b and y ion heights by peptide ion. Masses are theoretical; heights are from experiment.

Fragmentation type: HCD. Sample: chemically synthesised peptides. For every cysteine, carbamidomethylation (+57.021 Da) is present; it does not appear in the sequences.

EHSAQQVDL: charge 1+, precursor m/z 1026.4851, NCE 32
267.109|77 (b2); 354.141|35 (b3); 425.178|32 (b4); 553.237|72 (b5); 681.295|100 (b6)
780.363|46 (b7); 895.390|53 (b8)

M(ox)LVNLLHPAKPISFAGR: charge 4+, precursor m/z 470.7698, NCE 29
175.119|3 (y1); 225.627|3 (y4^2); 232.140|7 (y2); 261.127|12 (b2); 269.143|2 (y5^2)
303.178|25 (y3); 348.538|13 (y10^3); 360.195|8 (b3); 374.211|22 (y7^2); 394.224|21 (y11^3)
419.236|4 (b7^2); 431.919|5 (y12^3); 438.259|17 (y8^2); 450.246|31 (y4); 469.614|6 (y13^3)
473.777|3 (y9^2); 474.238|2 (b4); 503.281|1 (b9^2); 507.628|24 (y14^3); 522.303|100 (y10^2)
537.278|93 (y5); 540.651|29 (y15^3); 578.346|7 (y16^3); 587.322|10 (b5); 590.833|28 (y11^2)
647.375|11 (y12^2); 650.362|10 (y6); 672.397|1 (b12^2); 700.406|5 (b6); 703.917|9 (y13^2)
747.415|59 (y7); 760.938|20 (y14^2); 810.473|2 (y15^2); 875.510|4 (y8); 946.547|4 (y9)
1043.600|13 (y10); 1180.659|1 (y11)

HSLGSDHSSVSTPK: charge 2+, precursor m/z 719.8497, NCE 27
225.098|89 (b2); 244.166|100 (y2); 338.182|21 (b3); 597.263|22 (b6); 598.271|27 (b12^2)
607.804|26 (y12^2); 651.320|93 (y13^2); 842.437|29 (y8); 1094.486|19 (b11); 1101.517|49 (y11)
1195.534|36 (b12); 1214.601|65 (y12); 1301.633|40 (y13)

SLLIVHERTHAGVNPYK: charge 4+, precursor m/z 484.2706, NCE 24
147.113|2 (y1); 201.123|13 (b2); 314.207|1 (b3); 407.229|1 (y3); 470.241|4 (y12^3)
503.264|11 (y13^3); 509.951|1 (b14^3); 521.272|1 (y4); 540.958|20 (y14^3); 542.302|1 (b15^3)
578.653|100 (y15^3); 616.348|9 (y16^3); 620.340|1 (y5); 636.328|1 (y11^2); 657.867|1 (b12^2)
677.362|2 (y6); 704.858|3 (y12^2); 754.392|5 (y13^2)

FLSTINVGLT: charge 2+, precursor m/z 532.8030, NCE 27
120.066|100 (y1); 261.160|83 (b2); 290.171|9 (y3); 676.366|12 (b6); 804.446|13 (y8)
832.456|22 (b8)

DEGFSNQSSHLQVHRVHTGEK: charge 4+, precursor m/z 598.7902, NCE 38
147.113|24 (y1); 245.077|100 (b2); 276.155|4 (y2); 276.156|4 (y7^3); 302.098|41 (b3)
333.177|18 (y3); 413.730|3 (y7^2); 434.225|32 (y4); 480.932|7 (y12^3); 482.260|5 (y8^2)
531.794|7 (y9^2); 538.953|5 (y14^3); 571.283|17 (y5); 595.823|9 (y10^2); 619.654|11 (y16^3)
648.665|21 (y17^3); 652.365|28 (y11^2); 670.352|13 (y6); 697.688|4 (y18^3); 716.695|4 (y19^3)
720.895|26 (y12^2); 764.411|33 (y13^2); 807.927|61 (y14^2); 826.453|10 (y7); 871.956|18 (y15^2)
928.977|14 (y16^2); 963.512|25 (y8); 972.493|31 (y17^2); 1062.580|12 (y9); 1190.639|11 (y10)
1303.723|7 (y11)

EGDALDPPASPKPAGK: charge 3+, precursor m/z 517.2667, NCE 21
147.113|1 (y1); 187.071|2 (b2); 302.098|2 (b3); 373.135|2 (b4); 426.751|3 (y9^2)
475.277|100 (y10^2); 486.219|3 (b5); 532.790|73 (y11^2); 589.332|20 (y12^2); 601.246|3 (b6)
624.851|5 (y13^2); 682.364|3 (y14^2); 710.875|2 (y15^2); 755.441|1 (y8); 852.494|1 (y9)

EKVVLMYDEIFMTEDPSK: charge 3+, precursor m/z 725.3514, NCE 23
147.113|2 (y1); 234.145|2 (y2); 258.145|2 (b2); 331.198|27 (y3); 338.661|1 (y6^2)
357.213|4 (b3); 404.181|9 (y7^2); 446.225|15 (y4); 456.282|2 (b4); 477.715|31 (y8^2)
489.752|2 (b8^2); 534.258|8 (y9^2); 554.273|19 (b9^2); 569.366|8 (b5); 575.267|24 (y5)
610.815|17 (b10^2); 676.315|83 (y6); 684.349|13 (b11^2); 700.406|12 (b6); 737.824|4 (y12^2)
749.870|3 (b12^2); 800.393|2 (b13^2); 807.355|78 (y7); 863.470|4 (b7); 922.428|5 (b15^2)
954.424|100 (y8); 978.496|6 (b8); 1067.508|8 (y9); 1107.539|41 (b9); 1196.550|2 (y10)
1220.623|28 (b10); 1367.692|8 (b11)

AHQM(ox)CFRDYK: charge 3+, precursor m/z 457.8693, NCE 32
147.113|40 (y1); 209.103|100 (b2); 242.602|1 (b4^2); 310.176|90 (y2); 337.162|16 (b3)
425.203|3 (y3); 444.705|2 (y6^2); 474.202|3 (b7^2); 484.197|1 (b4); 518.223|5 (y7^2)
531.716|30 (b8^2); 581.304|1 (y4); 582.252|6 (y8^2); 613.247|1 (b9^2); 650.782|3 (y9^2)
728.373|3 (y5); 888.403|7 (y6)

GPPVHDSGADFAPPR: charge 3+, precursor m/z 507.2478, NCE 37
155.081|24 (b2); 175.119|37 (y1); 185.116|17 (y3^2); 252.134|4 (b3); 272.172|20 (y2)
369.224|100 (y3); 440.262|49 (y4); 467.207|3 (b10^2); 488.262|4 (b5); 576.259|3 (b12^2)
585.270|12 (y11^2); 587.330|31 (y5); 603.289|4 (b6); 690.321|3 (b7); 702.357|11 (y6)
773.394|4 (y7); 818.379|3 (b9); 917.448|12 (y9); 933.406|17 (b10); 1032.474|10 (y10)

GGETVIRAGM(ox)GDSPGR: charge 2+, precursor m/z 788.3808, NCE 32
175.119|8 (y1); 244.093|3 (b3); 329.193|11 (y3); 345.140|5 (b4); 416.225|100 (y4)
444.209|4 (b5); 531.252|2 (y5); 557.293|3 (b6); 588.274|4 (y6); 666.838|12 (y13^2)
784.431|2 (b8); 792.331|3 (y8); 863.368|4 (y9); 988.488|2 (b10); 1160.536|30 (b12)
1247.568|7 (b13); 1401.643|2 (b15)

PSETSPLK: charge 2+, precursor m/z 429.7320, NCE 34
147.113|33 (y1); 185.092|18 (b2); 260.197|7 (y2); 314.135|7 (b3); 357.250|55 (y3)
415.182|4 (b4); 444.282|15 (y4); 502.214|18 (b5); 545.329|20 (y5); 599.267|4 (b6)
674.372|24 (y6); 712.351|2 (b7); 761.404|100 (y7)